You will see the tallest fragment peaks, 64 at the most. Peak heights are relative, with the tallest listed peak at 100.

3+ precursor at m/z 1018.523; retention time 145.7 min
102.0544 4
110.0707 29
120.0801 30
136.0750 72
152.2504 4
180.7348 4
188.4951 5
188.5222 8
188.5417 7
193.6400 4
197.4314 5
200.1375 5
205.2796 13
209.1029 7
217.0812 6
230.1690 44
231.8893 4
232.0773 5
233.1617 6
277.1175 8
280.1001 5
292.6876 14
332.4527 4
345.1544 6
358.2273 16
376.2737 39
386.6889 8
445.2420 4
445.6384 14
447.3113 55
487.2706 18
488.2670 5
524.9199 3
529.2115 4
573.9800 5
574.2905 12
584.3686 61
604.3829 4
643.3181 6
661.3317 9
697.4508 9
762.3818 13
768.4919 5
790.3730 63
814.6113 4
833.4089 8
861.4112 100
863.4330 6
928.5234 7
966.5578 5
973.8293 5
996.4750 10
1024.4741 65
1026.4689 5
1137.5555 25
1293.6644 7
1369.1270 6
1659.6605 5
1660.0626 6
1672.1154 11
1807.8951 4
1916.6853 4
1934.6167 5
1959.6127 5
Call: [+229.1629]-QESSEAYLVGLFEDTNLC[+57.0215]AIHAK[+229.1629] (high, 99%)
Modified residues: a TMT 6/10/11-plex tag on the N-terminus, carbamidomethylation on C18 and a TMT 6/10/11-plex tag on K23 | Molecular formula: C129[13C]8H215N31[15N]2O43S | Protein: Core Histone H2A/H2B/H3 domain-containing protein (A0A671TM75) | Measured neutral mass: 3052.547 Da | Cleavage: one end was not made by the enzyme
Assigned peaks: 102.0544 is immonium E | 110.0707 is immonium H | 120.0801 is immonium F | 136.0750 is immonium Y | 209.1029 is int(HA) | 217.0812 is int(ES) | 230.1690 is tag ion | 232.0773 is int(C[+57.0215]A) | 277.1175 is int(FE) | 292.6876 is y3++ | 345.1544 is int(LC[+57.0215]A) | 358.2273 is b1 | 376.2737 is y1 | 447.3113 is y2 | 487.2706 is b2 | 488.2670 is b2 M+1 | 584.3686 is y3 | 643.3181 is b4-H2O | 661.3317 is b4 | 697.4508 is y4 | 762.3818 is a5 | 768.4919 is y5 | 790.3730 is b5 | 833.4089 is a6 | 861.4112 is b6 | 928.5234 is y6 | 996.4750 is a7 | 1024.4741 is b7 | 1137.5555 is b8

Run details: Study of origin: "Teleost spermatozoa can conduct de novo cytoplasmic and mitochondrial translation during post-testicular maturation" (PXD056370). Species sampled: Sparus aurata. The peptides result from digestion with trypsin. Fragmentation method: HCD.